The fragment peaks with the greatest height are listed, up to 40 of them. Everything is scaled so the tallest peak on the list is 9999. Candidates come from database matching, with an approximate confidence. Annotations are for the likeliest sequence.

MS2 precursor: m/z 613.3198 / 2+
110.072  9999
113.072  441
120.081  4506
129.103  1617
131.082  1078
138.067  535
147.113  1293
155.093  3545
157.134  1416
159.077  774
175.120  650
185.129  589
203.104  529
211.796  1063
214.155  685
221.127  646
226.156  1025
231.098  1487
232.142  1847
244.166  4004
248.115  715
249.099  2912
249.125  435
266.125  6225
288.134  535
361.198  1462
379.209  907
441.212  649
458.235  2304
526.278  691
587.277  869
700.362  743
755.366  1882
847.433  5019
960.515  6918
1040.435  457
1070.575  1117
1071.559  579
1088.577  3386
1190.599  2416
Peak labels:
- y1 +R, 175.120
- y2 +G, 232.142
- y4 +PE, 458.235
- y5 +E, 587.277
- y6 +L, 700.362
- y7 +F, 847.433
- y8 +I, 960.515
- y9 +Q, 1088.577
- b2 +HQ, 266.125
- b3 +I, 379.209
- b4 +F, 526.278
- y4-NH3, 441.212
- y9-H2O, 1070.575
- y9-NH3, 1071.559
- b2-H2O, 248.115
- b2-NH3, 249.099
- b3-H2O, 361.198
- H immonium, 110.072
- F immonium, 120.081
Proposed peptide: HQIFLEPEGR
Est. probability: 99%
Molecular formula: C55H84N16O16; Mass error: -0.1 ppm; Cleavages seen: 8 of 9; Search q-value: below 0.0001

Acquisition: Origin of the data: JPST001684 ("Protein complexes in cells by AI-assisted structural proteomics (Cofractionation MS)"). Sample origin: Bacillus subtilis subsp. subtilis str. 168. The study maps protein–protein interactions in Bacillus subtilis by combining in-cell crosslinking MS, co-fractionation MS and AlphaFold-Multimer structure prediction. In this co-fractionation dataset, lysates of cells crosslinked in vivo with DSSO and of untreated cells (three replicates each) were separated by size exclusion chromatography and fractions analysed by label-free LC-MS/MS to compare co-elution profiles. Sample conditions: strain: 168. The proteins underwent trypsin digestion. Note that the instrument was Q Exactive.